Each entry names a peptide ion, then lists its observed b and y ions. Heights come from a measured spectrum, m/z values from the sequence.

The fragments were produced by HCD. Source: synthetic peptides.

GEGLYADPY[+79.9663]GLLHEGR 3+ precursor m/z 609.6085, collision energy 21
187.0713 14 b2
244.0928 13 b3
357.1768 13 b4
361.1830 1 y3
498.2419 2 y4
520.2402 7 b5
561.2606 28 y9^2
591.2773 3 b6
618.7740 28 y10^2
654.2927 50 y11^2
706.3043 2 b7
735.8243 100 y12^2
792.3663 6 y13^2
820.8771 48 y14^2
1121.5139 2 y9

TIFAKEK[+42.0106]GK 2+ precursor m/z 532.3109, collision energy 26
147.1128 2 y1
204.1343 5 y2
215.1390 34 b2
351.7109 2 y6^2
362.2074 9 b3
374.2398 6 y3
425.2451 100 y7^2
433.2445 3 b4
481.7871 11 y8^2
503.2824 9 y4
631.3774 14 y5
690.3821 2 b6
702.4145 25 y6
849.4829 91 y7
860.4876 3 b7
917.5091 1 b8

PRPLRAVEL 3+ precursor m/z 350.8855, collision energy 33
132.1019 58 y1
254.1611 43 b2
310.7032 100 b5^2
346.2217 68 b6^2
351.2139 4 b3
395.7560 54 b7^2
460.2773 43 b8^2
464.2980 4 b4
691.4362 2 b6

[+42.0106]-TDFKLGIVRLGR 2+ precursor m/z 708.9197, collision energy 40
175.1190 37 y1
232.1404 10 y2
259.0925 6 b2
345.2245 22 y3
357.2427 2 y6^2
385.7534 6 y7^2
406.1609 11 b3
442.2954 13 y8^2
501.3256 4 y4
506.3429 22 y9^2
534.2559 2 b4
579.8771 100 y10^2
600.3940 7 y5
621.8639 1 b11^2
637.3906 7 y11^2
647.3399 13 b5
704.3614 5 b6
713.4781 5 y6
770.4995 27 y7
883.5836 22 y8
1011.6786 5 y9
1158.7469 2 y10
1242.7205 3 b11

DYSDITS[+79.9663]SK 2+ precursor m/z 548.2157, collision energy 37
147.1128 63 y1
234.1448 50 y2
279.0975 100 b2
308.1411 16 y5^2
366.1296 13 b3
401.1432 13 y3
730.3019 20 y6
817.3339 52 y7

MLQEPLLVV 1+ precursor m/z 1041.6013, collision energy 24
373.1904 4 b3
502.2330 13 b4
540.3755 58 y5
599.2858 3 b5
669.4182 8 y6
712.3698 19 b6
797.4767 11 y7
825.4539 72 b7
924.5223 100 b8

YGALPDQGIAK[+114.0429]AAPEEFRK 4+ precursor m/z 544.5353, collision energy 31
147.1128 5 y1
221.0921 60 b2
290.1661 1 y4^2
292.1292 84 b3
303.2139 3 y2
397.2156 1 y9^3
403.2138 62 y6^2
405.2133 22 b4
420.8947 5 y10^3
438.7323 11 y7^2
450.2823 11 y3
458.5894 4 y11^3
477.5965 1 y12^3
502.2660 5 b5
579.3250 15 y4
590.9760 67 y15^3
595.3198 21 y9^2
617.2930 7 b6
628.6707 13 y16^3
630.8384 50 y10^2
687.3804 13 y11^2
708.3675 14 y5
715.8912 35 y12^2
779.9205 12 y13^2
802.3730 10 b8
805.4203 100 y6
837.4339 14 y14^2
876.4574 25 y7
885.9603 48 y15^2
915.4570 2 b9
942.5023 2 y16^2
947.4945 26 y8
1189.6324 3 y9
1260.6696 2 y10

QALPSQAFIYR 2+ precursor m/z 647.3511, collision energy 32
175.1190 5 y1
200.1030 19 b2
313.1870 21 b3
338.1823 4 y2
451.2664 3 y3
491.2613 12 y8^2
547.8033 2 y9^2
598.3348 6 y4
669.3719 9 y5
797.4304 8 y6
884.4625 16 y7
981.5153 100 y8
1094.5994 14 y9
1165.6365 2 y10

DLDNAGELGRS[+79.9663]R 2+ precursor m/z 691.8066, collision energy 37
175.1190 91 y1
229.1183 100 b2
344.1452 69 b3
458.1881 20 b4

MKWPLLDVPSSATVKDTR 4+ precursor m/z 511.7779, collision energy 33
175.1190 4 y1
260.1427 7 b2
276.1666 62 y2
328.6831 1 b5^2
354.5244 27 y10^3
360.2060 2 y6^2
391.1936 5 y3
395.7245 1 y7^2
442.7386 5 b7^2
446.2220 9 b3
482.7565 16 y9^2
519.2885 8 y4
531.2829 100 y10^2
543.2748 5 b4
580.8171 7 y11^2
618.3569 7 y5
638.3306 7 y12^2
656.3589 9 b5
694.8726 2 y13^2
719.4046 11 y6
751.4147 1 y14^2
790.4418 6 y7
877.4738 10 y8
884.4698 15 b7
964.5058 12 y9
983.5383 2 b8
1061.5586 7 y10

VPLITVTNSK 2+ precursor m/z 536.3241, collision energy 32
147.1128 3 y1
197.1284 30 b2
234.1448 5 y2
310.2125 20 b3
348.1878 7 y3
423.2966 6 b4
449.2354 25 y4
486.7899 100 y9^2
524.3442 3 b5
548.3038 17 y5
649.3515 85 y6
762.4356 99 y7
875.5197 57 y8
972.5724 19 y9